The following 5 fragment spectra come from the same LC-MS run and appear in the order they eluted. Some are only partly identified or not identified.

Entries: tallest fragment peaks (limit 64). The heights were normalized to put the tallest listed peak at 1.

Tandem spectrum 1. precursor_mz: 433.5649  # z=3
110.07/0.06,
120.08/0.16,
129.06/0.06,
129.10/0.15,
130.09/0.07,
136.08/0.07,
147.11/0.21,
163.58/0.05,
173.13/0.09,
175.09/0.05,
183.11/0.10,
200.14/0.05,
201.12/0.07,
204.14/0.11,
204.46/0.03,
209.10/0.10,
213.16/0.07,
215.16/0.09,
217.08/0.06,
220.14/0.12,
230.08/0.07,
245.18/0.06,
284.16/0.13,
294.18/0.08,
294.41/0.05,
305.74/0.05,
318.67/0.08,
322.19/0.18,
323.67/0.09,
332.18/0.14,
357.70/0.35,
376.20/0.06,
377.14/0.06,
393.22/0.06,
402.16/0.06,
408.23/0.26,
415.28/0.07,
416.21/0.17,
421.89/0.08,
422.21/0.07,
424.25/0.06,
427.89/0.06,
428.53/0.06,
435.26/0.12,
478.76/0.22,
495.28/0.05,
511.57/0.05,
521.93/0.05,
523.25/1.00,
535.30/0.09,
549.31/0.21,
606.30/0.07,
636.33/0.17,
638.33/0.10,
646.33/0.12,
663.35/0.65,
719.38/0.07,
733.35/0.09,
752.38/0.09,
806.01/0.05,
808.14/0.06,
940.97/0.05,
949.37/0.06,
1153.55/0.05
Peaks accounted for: 147.11 = y1 +K; 294.18 = y2 +F; 408.23 = y3 +N; 523.25 = y4 +D; 636.33 = y5 +L; 318.67 = y5++; 209.10 = b2 +AH; 322.19 = b3 +I; 549.31 = b5 +LN; 663.35 = b6 +N; 332.18 = b6++; 129.10 = y1-H2O; 130.09 = y1-NH3; 733.35 = y6-NH3; 646.33 = b6-NH3; 323.67 = b6-NH3++; 427.89 = prec-NH3+++; 230.08 = DN internal; 377.14 = DNF internal; 110.07 = immonium H; 120.08 = immonium F
Proposed peptide: AHILNNLDNFK - high
Mods: none

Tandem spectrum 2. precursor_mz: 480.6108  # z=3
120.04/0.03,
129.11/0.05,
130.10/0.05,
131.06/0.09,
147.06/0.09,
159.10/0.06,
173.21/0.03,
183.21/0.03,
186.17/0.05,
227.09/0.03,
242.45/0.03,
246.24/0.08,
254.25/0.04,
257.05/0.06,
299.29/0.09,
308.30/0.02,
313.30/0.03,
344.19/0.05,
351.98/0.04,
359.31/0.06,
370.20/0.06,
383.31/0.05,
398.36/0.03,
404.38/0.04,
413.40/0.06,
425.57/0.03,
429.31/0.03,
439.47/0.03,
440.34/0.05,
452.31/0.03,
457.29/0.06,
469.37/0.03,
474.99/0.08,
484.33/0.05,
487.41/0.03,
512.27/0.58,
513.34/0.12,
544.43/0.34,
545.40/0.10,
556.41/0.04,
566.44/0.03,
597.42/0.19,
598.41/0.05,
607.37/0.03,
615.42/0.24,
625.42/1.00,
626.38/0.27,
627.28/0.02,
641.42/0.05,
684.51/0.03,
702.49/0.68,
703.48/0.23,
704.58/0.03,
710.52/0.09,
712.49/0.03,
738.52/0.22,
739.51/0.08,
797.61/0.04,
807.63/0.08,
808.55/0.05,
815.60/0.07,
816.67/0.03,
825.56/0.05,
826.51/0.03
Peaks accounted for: no ion series assigned
Proposed peptide: no confident match

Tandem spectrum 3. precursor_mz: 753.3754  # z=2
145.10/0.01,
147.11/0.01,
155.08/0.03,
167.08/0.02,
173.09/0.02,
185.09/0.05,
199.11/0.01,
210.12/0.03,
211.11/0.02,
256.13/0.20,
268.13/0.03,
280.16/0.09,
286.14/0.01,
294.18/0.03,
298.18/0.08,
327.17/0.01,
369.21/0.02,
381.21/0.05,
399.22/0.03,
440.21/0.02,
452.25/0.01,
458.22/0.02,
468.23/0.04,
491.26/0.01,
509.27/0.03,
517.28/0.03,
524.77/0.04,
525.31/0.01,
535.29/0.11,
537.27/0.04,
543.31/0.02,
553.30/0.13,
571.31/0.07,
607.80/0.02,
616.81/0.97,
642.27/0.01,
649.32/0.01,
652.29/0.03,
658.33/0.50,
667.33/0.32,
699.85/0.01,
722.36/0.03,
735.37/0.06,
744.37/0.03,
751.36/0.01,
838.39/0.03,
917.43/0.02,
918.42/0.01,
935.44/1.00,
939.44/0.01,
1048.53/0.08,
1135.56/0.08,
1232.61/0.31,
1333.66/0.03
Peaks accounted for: 147.11 = y1 +K; 294.18 = y2 +F; 537.27 = y4 +NE; 652.29 = y5 +D; 751.36 = y6 +V; 838.39 = y7 +S; 935.44 = y8 +P; 468.23 = y8++; 1048.53 = y9 +L; 524.77 = y9++; 1135.56 = y10 +S; 1232.61 = y11 +P; 616.81 = y11++; 1333.66 = y12 +T; 667.33 = y12++; 173.09 = b2 +AT; 458.22 = b5 +TPS; 571.31 = b6 +L; 917.43 = y8-H2O; 918.42 = y8-NH3; 607.80 = y11-H2O++; 658.33 = y12-H2O++; 155.08 = b2-H2O; 256.13 = b3-H2O; 440.21 = b5-H2O; 553.30 = b6-H2O; 145.10 = a2; 543.31 = a6; 744.37 = prec-H2O++; 167.08 = PS-H2O internal; 185.09 = PS internal; 199.11 = TP internal; 268.13 = TPS-H2O internal; 280.16 = PSL-H2O internal; 286.14 = TPS internal; 298.18 = PSL internal; 399.22 = TPSL internal; 642.27 = PSVDNE internal
Proposed peptide: ATTPSLPSVDNEFK - high
Mods: none

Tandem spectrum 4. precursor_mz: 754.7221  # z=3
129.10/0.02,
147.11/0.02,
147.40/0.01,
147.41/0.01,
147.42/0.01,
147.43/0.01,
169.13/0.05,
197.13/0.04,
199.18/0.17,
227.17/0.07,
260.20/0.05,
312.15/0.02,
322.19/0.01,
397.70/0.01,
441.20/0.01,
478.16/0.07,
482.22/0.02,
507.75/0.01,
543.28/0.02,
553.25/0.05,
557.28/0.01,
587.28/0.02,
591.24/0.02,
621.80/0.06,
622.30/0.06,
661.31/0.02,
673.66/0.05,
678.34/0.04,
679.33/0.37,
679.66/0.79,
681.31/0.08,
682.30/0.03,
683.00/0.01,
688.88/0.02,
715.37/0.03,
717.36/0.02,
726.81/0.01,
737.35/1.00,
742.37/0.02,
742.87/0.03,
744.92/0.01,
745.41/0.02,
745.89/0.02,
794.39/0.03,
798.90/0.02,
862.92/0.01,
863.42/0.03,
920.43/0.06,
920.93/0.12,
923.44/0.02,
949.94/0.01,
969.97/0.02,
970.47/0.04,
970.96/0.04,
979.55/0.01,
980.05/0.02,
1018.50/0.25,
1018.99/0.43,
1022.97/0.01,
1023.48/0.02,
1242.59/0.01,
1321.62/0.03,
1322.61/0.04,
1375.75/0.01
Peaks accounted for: 322.19 = y2 +FR; 482.22 = y3 +C(+57.02); 553.25 = y4 +A; 681.31 = y5 +Q; 794.39 = y6 +I; 397.70 = y6++; 923.44 = y7 +E; 1321.62 = y11; 661.31 = y11++; 798.90 = y13++ +FK; 862.92 = y14++ +Q; 920.43 = y15++ +D; 969.97 = y16++ +V; 1018.50 = y17++ +P; 679.33 = y17+++; 227.17 = b2 +LI; 199.18 = a2; 679.66 = y17+++ 13C; 920.93 = y15++ 13C; 970.47 = y16++ 13C; 1018.99 = y17++ 13C; 1322.61 = y11 13C
Proposed peptide: LIPVDQFKPSDVEIQAC(+57.02)FR - high
Mods: carbamidomethylation on C17

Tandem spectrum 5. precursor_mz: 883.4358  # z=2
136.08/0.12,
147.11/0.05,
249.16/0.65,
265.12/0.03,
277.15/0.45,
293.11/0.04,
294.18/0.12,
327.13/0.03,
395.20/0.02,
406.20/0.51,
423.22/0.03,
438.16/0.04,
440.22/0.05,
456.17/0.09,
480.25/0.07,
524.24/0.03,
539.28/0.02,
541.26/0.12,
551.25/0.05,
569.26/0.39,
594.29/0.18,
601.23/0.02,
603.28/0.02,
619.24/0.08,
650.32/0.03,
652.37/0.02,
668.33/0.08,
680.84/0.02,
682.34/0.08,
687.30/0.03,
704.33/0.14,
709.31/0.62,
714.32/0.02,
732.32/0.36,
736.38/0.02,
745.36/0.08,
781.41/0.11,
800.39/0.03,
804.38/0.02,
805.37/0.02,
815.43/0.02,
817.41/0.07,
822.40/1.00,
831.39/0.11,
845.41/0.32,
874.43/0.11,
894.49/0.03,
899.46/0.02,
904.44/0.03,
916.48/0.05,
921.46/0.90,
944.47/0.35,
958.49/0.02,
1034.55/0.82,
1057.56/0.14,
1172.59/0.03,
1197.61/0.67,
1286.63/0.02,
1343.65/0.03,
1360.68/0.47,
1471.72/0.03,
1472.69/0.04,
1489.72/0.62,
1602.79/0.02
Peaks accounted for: 147.11 = y1 +K; 294.18 = y2 +F; 423.22 = y3 +E; 480.25 = y4 +G; 594.29 = y5 +N; 709.31 = y6 +D; 822.40 = y7 +L; 921.46 = y8 +V; 1034.55 = y9 +L; 1197.61 = y10 +Y; 1360.68 = y11 +Y; 680.84 = y11++; 1489.72 = y12 +E; 745.36 = y12++; 1602.79 = y13 +I; 277.15 = b2 +YI; 406.20 = b3 +E; 569.26 = b4 +Y; 732.32 = b5 +Y; 845.41 = b6 +L; 944.47 = b7 +V; 1057.56 = b8 +L; 1172.59 = b9 +D; 1286.63 = b10 +N; 1343.65 = b11 +G; 1472.69 = b12 +E; 804.38 = y7-H2O; 805.37 = y7-NH3; 904.44 = y8-NH3; 551.25 = b4-H2O; 249.16 = a2; 541.26 = a4; 704.33 = a5; 817.41 = a6; 916.48 = a7; 874.43 = prec-H2O++; 265.12 = EY-CO internal; 293.11 = EY internal; 327.13 = YY internal; 438.16 = EYY-H2O internal; 440.22 = YYL internal; 456.17 = EYY internal; 539.28 = YYLV internal; 136.08 = immonium Y
Proposed peptide: YIEYYLVLDNGEFK - high
Mods: none

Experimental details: The sample: run type: standard. Fragmentation was carried out by HCD. Sample: chemically synthesised peptides.